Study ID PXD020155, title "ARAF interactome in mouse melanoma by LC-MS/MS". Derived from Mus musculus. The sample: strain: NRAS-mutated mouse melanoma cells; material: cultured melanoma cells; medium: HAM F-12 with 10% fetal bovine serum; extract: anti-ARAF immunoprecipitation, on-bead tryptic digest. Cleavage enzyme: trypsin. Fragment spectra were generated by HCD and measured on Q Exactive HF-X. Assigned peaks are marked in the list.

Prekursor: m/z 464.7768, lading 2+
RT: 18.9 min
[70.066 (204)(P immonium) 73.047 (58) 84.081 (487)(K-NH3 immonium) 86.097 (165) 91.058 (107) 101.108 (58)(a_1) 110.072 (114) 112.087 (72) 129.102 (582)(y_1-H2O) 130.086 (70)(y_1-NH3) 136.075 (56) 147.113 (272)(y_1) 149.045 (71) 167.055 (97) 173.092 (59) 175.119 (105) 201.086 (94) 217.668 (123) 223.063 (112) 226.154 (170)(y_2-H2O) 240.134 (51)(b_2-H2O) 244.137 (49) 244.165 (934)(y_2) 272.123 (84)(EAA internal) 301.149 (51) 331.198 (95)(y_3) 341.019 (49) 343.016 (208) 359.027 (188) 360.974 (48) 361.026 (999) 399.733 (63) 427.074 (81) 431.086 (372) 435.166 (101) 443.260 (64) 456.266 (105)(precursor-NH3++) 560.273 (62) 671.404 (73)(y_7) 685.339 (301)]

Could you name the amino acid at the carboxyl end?
K = lysine.

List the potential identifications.
KEAAVVSPK
Confidence: 99%

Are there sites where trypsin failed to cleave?
Count: 1. Location: after K1.

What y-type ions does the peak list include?
y1, y2, y3 and y7.